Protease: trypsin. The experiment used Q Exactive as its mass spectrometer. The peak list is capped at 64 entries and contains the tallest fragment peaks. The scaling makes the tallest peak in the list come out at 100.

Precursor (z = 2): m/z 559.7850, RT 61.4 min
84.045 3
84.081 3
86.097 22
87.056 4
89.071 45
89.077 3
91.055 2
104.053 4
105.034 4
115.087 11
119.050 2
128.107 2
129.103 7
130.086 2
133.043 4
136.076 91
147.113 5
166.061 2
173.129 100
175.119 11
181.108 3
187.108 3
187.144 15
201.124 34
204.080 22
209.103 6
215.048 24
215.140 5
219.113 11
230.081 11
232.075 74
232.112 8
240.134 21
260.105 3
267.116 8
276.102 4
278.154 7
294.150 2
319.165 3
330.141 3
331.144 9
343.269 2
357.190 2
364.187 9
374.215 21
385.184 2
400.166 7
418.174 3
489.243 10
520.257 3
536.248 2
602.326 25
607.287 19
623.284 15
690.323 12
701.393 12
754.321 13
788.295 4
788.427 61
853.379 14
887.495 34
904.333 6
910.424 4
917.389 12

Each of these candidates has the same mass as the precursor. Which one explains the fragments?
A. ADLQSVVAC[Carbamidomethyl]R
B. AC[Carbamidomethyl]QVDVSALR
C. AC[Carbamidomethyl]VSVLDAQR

The answer is C. b and y ions matched: 1 for A, 3 for B and 10 for C.

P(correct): 0.99
Marked peaks: 84.045 [Imm-Q-NH3]; 86.097 [Imm-L/I]; 133.043 [Imm-C(cam)]; 175.119 [y1]; 204.080 [a2]; 232.075 [b2]; 331.144 [b3]; 357.190 [y3-NH3]; 374.215 [y3]; 400.166 [b4-H2O]; 418.174 [b4]; 489.243 [y4]; 602.326 [y5]; 701.393 [y6]; 788.427 [y7]; 887.495 [y8]
Looks chimeric with: SLYM[Oxidation]SGGQMK (2+, m/z 559.25): 147.113 [y1]; 201.124 [b2]; 278.154 [y2]; 364.187 [b3]; 520.257 [y5]; 607.287 [y6]; 754.321 [y7]; 917.389 [y8]